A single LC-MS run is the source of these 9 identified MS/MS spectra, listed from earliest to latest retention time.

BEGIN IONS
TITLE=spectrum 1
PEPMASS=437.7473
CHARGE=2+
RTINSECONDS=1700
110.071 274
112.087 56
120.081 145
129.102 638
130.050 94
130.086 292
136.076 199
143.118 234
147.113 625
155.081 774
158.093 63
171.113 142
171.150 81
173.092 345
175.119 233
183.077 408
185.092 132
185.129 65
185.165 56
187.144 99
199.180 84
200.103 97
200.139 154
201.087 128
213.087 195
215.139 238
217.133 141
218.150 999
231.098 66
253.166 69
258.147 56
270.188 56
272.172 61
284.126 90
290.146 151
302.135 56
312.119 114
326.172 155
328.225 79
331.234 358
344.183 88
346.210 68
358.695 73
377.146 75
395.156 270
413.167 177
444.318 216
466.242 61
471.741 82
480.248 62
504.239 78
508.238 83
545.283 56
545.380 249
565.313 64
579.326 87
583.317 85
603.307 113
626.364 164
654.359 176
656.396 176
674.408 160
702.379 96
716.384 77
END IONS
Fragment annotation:
mz,ion
147.11,y_1
218.15,y_2
331.23,y_3
444.32,y_4
674.41,y_6
201.09,b_2
129.10,y_1-H2O
130.09,y_1-NH3
200.14,y_2-H2O
656.40,y_6-H2O
183.08,b_2-H2O
312.12,b_3-H2O
413.17,b_4-H2O
173.09,a_2
302.14,a_3
326.17,internal ETL-H2O
328.23,internal TLI
344.18,internal ETL
Hits: {"EAETLIAK": "confident, 99%"}
Theoretical neutral mass: 873.4807 Da; Backbone bonds with an ion: 5 of 7; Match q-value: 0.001; Residues the ladder does not order: E1-A2, E3-T4

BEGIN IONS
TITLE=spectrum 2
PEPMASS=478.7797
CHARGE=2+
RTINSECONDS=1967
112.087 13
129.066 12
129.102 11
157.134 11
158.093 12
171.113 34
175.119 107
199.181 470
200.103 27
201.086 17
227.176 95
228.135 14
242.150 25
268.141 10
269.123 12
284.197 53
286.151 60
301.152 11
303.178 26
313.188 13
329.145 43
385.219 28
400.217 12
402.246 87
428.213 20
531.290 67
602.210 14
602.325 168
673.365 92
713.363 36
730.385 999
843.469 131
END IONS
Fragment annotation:
mz,ion
175.12,y_1
303.18,y_2
402.25,y_3
531.29,y_4
602.33,y_5
673.37,y_6
730.39,y_7
843.47,y_8
227.18,b_2
284.20,b_3
158.09,y_1-NH3
286.15,y_2-NH3
385.22,y_3-NH3
713.36,y_7-NH3
199.18,a_2
129.07,internal GA
171.11,internal LG
200.10,internal GAA
201.09,internal AE
228.14,internal VQ
242.15,internal LGA
313.19,internal LGAA
329.15,internal GAAE
428.21,internal AEVQ
112.09,imm(R-NH3)
Hits: {"LLGAAEVQR": "confident, 99%"}
Theoretical neutral mass: 955.5451 Da; Backbone bonds with an ion: 8 of 8; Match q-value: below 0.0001; Residues the ladder does not order: none

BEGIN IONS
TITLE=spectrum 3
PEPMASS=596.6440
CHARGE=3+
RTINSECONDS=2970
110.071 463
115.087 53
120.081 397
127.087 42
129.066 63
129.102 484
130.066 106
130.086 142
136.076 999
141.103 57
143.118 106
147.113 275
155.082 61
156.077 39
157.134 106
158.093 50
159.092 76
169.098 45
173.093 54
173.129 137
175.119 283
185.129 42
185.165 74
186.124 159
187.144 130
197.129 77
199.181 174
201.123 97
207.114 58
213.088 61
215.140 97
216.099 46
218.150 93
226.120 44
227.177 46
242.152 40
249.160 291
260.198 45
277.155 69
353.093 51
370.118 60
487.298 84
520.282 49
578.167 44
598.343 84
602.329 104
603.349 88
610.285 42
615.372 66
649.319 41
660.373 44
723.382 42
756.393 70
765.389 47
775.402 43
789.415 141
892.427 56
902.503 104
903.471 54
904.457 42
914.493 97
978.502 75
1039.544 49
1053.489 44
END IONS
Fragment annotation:
mz,ion
147.11,y_1
218.15,y_2
789.42,y_7
902.50,y_8
1039.54,y_9
520.28,y_9++
649.32,y_11++
756.39,y_13++
277.16,b_2
129.10,y_1-H2O
130.09,y_1-NH3
201.12,y_2-NH3
602.33,b_5-H2O
249.16,a_2
187.14,internal TL-CO
197.13,internal TL-H2O
215.14,internal TL
242.15,internal LQ
110.07,imm(H)
136.08,imm(Y)
Hits: {"LYTLEEHLSNELQAK": "confident, 99%"}
Theoretical neutral mass: 1786.9101 Da; Backbone bonds with an ion: 7 of 14; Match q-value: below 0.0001; Residues the ladder does not order: L1-Y2, T3-L4, S9-Q13

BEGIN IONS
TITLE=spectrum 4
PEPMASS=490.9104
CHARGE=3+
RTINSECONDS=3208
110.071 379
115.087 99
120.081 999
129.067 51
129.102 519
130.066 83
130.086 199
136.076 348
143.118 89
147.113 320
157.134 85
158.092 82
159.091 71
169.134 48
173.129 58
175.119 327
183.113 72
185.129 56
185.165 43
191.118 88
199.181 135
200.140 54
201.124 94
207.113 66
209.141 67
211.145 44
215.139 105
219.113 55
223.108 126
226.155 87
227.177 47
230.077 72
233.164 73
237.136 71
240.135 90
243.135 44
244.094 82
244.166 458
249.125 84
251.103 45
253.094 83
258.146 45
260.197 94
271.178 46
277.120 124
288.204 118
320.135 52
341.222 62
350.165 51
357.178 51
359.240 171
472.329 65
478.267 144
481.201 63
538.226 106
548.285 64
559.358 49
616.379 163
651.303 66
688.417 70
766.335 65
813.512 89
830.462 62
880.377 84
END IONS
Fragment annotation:
mz,ion
147.11,y_1
244.17,y_2
478.27,y_4
538.23,b_5
651.30,b_6
766.34,b_7
880.38,b_8
129.10,y_1-H2O
130.09,y_1-NH3
226.16,y_2-H2O
258.15,a_3
481.20,internal HDLD
110.07,imm(H)
120.08,imm(F)
Hits: {"DGIHDLDNISFPK": "confident, 99%"}
Theoretical neutral mass: 1469.7151 Da; Backbone bonds with an ion: 7 of 12; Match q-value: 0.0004; Residues the ladder does not order: D1-D5, S10-F11
Likely interfering peptide: ENLLEEQGSIALR, 3+, precursor 491.26. Ions: y_1 175.12, b_2 244.09, y_2 288.20, b_3 357.18, y_3 359.24, y_5 559.36, y_6 616.38

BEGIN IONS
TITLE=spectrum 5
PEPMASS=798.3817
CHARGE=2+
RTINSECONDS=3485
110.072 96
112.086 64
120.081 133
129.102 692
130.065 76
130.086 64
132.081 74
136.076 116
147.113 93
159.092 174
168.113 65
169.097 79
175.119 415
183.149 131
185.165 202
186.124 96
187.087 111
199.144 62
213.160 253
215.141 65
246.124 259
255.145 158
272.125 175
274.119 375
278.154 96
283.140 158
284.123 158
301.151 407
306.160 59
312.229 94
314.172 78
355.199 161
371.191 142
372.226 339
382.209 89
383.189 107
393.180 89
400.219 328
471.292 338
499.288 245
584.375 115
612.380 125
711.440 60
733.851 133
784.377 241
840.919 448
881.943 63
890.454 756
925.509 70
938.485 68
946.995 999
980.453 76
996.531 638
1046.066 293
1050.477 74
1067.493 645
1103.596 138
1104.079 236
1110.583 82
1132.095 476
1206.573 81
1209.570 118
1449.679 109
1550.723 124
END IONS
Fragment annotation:
mz,ion
147.11,y_1
278.15,y_2
393.18,y_3
980.45,y_8
1209.57,y_10
274.12,b_2
129.10,y_1-H2O
130.09,y_1-NH3
246.12,a_2
159.09,imm(W)
Hits: {"SWLTQNC[Carbamidomethyl]TLVDMK": "fairly confident, 90%"}
Theoretical neutral mass: 1594.7483 Da; Backbone bonds with an ion: 6 of 12; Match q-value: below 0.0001; Residues the ladder does not order: S1-W2, T4-Q5, N6-V10
Likely interfering peptide: KGDVVIVLTGWRPGSGFTNTMR, 3+, precursor 797.76. Ions: y_1 175.12, b_2 186.12, b_3 301.15, y_2 306.16, b_4 400.22, b_5 499.29, b_7 711.44, y_10 1067.49

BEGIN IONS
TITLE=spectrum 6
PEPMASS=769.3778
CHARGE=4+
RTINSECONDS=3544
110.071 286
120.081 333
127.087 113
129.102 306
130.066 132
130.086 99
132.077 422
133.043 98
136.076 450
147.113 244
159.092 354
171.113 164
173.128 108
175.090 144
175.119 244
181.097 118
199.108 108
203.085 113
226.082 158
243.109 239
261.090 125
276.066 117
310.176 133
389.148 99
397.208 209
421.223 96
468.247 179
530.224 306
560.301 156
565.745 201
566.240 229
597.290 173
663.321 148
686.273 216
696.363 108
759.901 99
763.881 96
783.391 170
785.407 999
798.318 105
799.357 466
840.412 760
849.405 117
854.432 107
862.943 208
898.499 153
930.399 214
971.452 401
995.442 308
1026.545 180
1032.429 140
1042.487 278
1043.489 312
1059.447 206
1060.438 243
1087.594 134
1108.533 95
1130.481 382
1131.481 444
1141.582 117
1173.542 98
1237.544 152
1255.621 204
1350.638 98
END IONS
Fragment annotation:
mz,ion
175.12,y_1
560.30,y_4
785.41,y_6
898.50,y_7
1026.55,y_8
1141.58,y_9
1255.62,y_10
763.88,y_13++
862.94,y_15++
243.11,b_2
663.32,b_6
849.41,b_7
1237.54,b_10
1350.64,b_11
854.43,y_15-NH3++
226.08,b_2-NH3
389.15,internal LC[Carbamidomethyl]D
421.22,internal PSHV
110.07,imm(H)
120.08,imm(F)
133.04,imm(C(cam))
159.09,imm(W)
Hits: {"NQPSHVWLC[Carbamidomethyl]DLPTASLNDQLPQHTFR": "confident, 99%"}
Theoretical neutral mass: 3073.4828 Da; Backbone bonds with an ion: 13 of 25; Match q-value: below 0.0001; Residues the ladder does not order: N1-Q2, P3-V6, L8-D10, P12-T13, A14-L16, P21-Q22, H23-F25
Likely interfering peptide: ASSHSTDLMEAMAMGSVEASYK, 3+, precursor 768.34. Ions: y_1 147.11, y_2 310.18, y_3 397.21, y_4 468.25, y_5 597.29, b_7 686.27, y_7 783.39, b_8 799.36, y_8 840.41, b_9 930.40, y_9 971.45, y_10 1042.49, b_10 1059.45, b_11 1130.48

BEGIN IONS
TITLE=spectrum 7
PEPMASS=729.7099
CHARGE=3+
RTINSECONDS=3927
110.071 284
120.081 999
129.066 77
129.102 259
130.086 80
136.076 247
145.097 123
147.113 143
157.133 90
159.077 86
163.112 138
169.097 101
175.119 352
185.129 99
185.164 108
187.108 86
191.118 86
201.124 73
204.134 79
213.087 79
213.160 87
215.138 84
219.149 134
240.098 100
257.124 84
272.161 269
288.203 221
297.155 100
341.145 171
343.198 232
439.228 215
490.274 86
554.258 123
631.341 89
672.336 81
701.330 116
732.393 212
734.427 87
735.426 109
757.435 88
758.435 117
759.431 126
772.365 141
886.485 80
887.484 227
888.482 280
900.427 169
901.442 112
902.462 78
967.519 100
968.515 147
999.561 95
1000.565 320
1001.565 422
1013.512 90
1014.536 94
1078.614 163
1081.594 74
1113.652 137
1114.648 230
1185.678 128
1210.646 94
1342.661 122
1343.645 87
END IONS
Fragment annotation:
mz,ion
175.12,y_1
288.20,y_2
631.34,y_5
732.39,y_6
888.48,y_8
213.16,b_2
185.16,a_2
110.07,imm(H)
120.08,imm(F)
Hits: {"VLIMHGGLFSEDGVTLDDIR": "fairly confident, 90%"}
Theoretical neutral mass: 2186.1042 Da; Backbone bonds with an ion: 6 of 19; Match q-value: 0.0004; Residues the ladder does not order: V1-L2, I3-D12, G13-V14, L16-D18

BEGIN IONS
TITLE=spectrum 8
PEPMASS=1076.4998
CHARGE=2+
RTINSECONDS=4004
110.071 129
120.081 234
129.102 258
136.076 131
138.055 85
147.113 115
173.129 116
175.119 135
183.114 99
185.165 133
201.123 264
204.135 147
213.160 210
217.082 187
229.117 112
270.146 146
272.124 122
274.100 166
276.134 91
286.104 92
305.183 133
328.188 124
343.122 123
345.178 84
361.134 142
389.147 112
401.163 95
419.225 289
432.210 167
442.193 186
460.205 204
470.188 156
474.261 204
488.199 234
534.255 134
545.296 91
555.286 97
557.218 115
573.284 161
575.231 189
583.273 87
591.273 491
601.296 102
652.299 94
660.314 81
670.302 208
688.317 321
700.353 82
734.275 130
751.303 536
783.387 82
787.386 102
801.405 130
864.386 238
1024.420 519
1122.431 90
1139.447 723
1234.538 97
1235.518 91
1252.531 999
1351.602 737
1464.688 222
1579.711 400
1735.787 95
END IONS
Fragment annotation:
mz,ion
147.11,y_1
204.14,y_2
305.18,y_3
419.23,y_4
534.26,y_5
591.27,y_6
751.30,y_7
864.39,y_8
1024.42,y_9
1139.45,y_10
1252.53,y_11
1351.60,y_12
1464.69,y_13
1579.71,y_14
1735.79,y_16
201.12,b_2
573.28,b_6
688.32,b_7
801.41,b_8
129.10,y_1-H2O
734.28,y_7-NH3
1122.43,y_10-NH3
1235.52,y_11-NH3
183.11,b_2-H2O
270.15,b_3-H2O
670.30,b_7-H2O
783.39,b_8-H2O
173.13,a_2
545.30,a_6
185.17,internal IV-CO
213.16,internal IV
217.08,internal SE
229.12,internal DI
272.12,internal GVD
328.19,internal VDI
361.13,internal SSEG
389.15,internal LDC[Carbamidomethyl]
Hits: {"ISSEGVDIVLDC[Carbamidomethyl]LC[Carbamidomethyl]GDNTGK": "confident, 99%"}
Theoretical neutral mass: 2150.9824 Da; Backbone bonds with an ion: 16 of 19; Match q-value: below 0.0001; Residues the ladder does not order: I1-S2, S3-E4, G5-V6

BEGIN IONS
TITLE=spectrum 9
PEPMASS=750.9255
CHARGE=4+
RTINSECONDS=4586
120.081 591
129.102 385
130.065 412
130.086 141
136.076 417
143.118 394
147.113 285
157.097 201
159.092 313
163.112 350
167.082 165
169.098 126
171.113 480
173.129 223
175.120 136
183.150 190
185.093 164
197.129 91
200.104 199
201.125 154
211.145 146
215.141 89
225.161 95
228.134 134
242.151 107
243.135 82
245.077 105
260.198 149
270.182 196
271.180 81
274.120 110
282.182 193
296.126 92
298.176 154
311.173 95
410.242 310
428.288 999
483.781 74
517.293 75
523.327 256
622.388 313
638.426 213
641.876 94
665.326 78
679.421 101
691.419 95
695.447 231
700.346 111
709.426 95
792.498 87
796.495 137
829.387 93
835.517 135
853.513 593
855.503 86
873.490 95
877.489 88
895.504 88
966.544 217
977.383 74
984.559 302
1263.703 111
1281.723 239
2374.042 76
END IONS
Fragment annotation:
mz,ion
147.11,y_1
260.20,y_2
428.29,y_4
638.43,y_6
695.45,y_7
796.50,y_8
853.51,y_9
984.56,y_10
1281.72,y_13
171.11,b_2
270.18,b_3
679.42,b_7
792.50,b_8
129.10,y_1-H2O
130.09,y_1-NH3
966.54,y_10-H2O
483.78,y_10-H2O++
1263.70,y_13-H2O
143.12,a_2
157.10,internal GV
167.08,internal PS-H2O
169.10,internal PA
173.13,internal SI-CO
183.15,internal PL-CO
185.09,internal PS
197.13,internal VP
200.10,internal AQ
201.13,internal SI
211.15,internal PL
228.13,internal AGV
242.15,internal QI
274.12,internal SW
282.18,internal PLA
298.18,internal PSI
410.24,internal PLAQ
523.33,internal PLAQI
159.09,imm(W)
Hits: {"GLVPLAQIVSWAQAGVEPSIMGTGPIPAIK": "fairly confident, 90%"}
Theoretical neutral mass: 2999.6518 Da; Backbone bonds with an ion: 13 of 29; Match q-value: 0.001; Residues the ladder does not order: G1-L2, P4-Q7, V9-E17, P18-I20, P25-I26, P27-A28

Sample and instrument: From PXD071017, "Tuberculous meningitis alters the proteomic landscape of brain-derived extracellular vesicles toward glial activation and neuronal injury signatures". The sample analysed here came from Oryctolagus cuniculus. Digested with trypsin. The peptides were measured on Orbitrap Exploris 240.